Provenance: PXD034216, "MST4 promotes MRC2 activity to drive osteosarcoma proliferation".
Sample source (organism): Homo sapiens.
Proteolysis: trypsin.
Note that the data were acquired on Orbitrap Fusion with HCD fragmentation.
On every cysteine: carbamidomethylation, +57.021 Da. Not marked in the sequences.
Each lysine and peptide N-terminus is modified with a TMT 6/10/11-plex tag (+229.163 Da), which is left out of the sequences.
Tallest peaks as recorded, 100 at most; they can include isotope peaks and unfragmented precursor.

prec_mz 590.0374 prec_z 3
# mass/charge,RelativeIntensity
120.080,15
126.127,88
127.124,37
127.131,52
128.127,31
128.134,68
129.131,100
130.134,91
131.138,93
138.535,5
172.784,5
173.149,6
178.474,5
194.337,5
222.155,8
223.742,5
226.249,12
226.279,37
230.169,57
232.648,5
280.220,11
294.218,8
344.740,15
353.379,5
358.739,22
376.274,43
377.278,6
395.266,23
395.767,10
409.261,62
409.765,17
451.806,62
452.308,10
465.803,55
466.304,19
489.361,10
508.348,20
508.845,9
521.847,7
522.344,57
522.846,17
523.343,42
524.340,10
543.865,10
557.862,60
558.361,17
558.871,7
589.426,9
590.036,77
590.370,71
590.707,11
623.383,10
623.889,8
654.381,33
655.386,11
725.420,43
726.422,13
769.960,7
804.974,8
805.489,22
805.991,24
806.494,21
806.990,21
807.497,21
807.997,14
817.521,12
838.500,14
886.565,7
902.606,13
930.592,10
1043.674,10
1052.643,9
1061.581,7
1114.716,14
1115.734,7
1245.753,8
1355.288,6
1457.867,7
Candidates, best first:
1. KETLLAMFK (confidence 0.99)
Modified residues: only the fixed ones | Backbone bonds with an ion: 8 of 8 | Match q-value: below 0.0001 | Protein match: Threonine--tRNA ligase 1, cytoplasmic (TARS1, P26639) | Observed mass: 1767.090 Da | Stretches of unproven order: none
Interpreted peaks:
376.274 → y1 +K
654.381 → y3 +MF
725.420 → y4 +A
838.500 → y5 +L
1052.643 → y7 +TL
294.218 → b1(2+) +K
358.739 → b2(2+) +E
817.521 → b3 +T
409.261 → b3(2+)
930.592 → b4 +L
465.803 → b4(2+)
1043.674 → b5 +L
522.344 → b5(2+)
1114.716 → b6 +A
557.862 → b6(2+)
1245.753 → b7 +M
623.383 → b7(2+)
902.606 → a4
590.036 → prec(3+)
120.080 → immonium F
230.169 → intact tag
126.127 → tag reporter
127.124 → tag reporter
127.131 → tag reporter
128.127 → tag reporter
128.134 → tag reporter
129.131 → tag reporter
130.134 → tag reporter
131.138 → tag reporter
377.278 → y1 iso1
409.765 → b3(2+) iso1
466.304 → b4(2+) iso1
522.846 → b5(2+) iso1
558.361 → b6(2+) iso1
590.370 → prec(3+) iso1
590.707 → prec(3+) iso2
623.889 → b7(2+) iso1
655.386 → y3 iso1
726.422 → y4 iso1